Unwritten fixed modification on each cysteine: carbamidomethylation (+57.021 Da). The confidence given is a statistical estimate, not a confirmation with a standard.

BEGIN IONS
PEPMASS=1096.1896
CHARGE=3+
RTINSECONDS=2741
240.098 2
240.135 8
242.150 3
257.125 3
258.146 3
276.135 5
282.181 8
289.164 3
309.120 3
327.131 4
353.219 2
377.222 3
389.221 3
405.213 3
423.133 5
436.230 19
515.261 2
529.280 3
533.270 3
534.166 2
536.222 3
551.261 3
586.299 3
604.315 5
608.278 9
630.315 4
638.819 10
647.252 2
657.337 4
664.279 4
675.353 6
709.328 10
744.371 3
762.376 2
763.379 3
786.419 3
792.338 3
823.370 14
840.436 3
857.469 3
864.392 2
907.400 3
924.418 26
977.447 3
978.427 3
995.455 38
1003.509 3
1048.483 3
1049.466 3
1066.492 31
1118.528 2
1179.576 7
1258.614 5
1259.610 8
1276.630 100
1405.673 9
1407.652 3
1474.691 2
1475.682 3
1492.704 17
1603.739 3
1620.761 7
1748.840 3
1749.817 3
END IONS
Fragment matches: 289.164 y2, 436.230 y3, 551.261 y4, 276.135 y4(2+), 608.278 y5, 709.328 y6, 823.370 y7, 924.418 y8, 995.455 y9, 1066.492 y10, 1179.576 y11, 1276.630 y12, 638.819 y12(2+), 1405.673 y13, 1492.704 y14, 1620.761 y15, 258.146 b3, 405.213 b4, 533.270 b5, 604.315 b6, 675.353 b7, 762.376 b8, 907.400 y8-NH3, 977.447 y9-H2O, 978.427 y9-NH3, 1048.483 y10-H2O, 1049.466 y10-NH3, 1258.614 y12-H2O, 1259.610 y12-NH3, 1474.691 y14-H2O, 1475.682 y14-NH3, 1603.739 y15-NH3, 240.135 b3-H2O, 515.261 b5-H2O, 586.299 b6-H2O, 657.337 b7-H2O, 744.371 b8-H2O, 377.222 a4, 242.150 internal-LQ, 257.125 internal-QQ, 282.181 internal-PLA, 353.219 internal-PLAA, 389.221 internal-LFQ, 423.133 internal-DCF, 536.222 internal-DCFL
Best hit: GSLFQAASLQDCFLQQSEPLAATNTGDFNR
Confidence: 0.99
Error: +3.3 ppm
Share of listed intensity explained: 89%
Backbone bonds with an ion: 20 of 29
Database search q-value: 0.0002
Order not fixed by the main ion series: G1-L3, L9-Q15, N29-R30

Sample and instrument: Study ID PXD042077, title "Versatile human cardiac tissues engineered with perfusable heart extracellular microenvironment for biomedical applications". Material from Sus scrofa domesticus was analysed. The sample: material: decellularized heart extracellular matrix hydrogel. The digestion used trypsin. MS instrument: Q Exactive HF | fragmentation: HCD.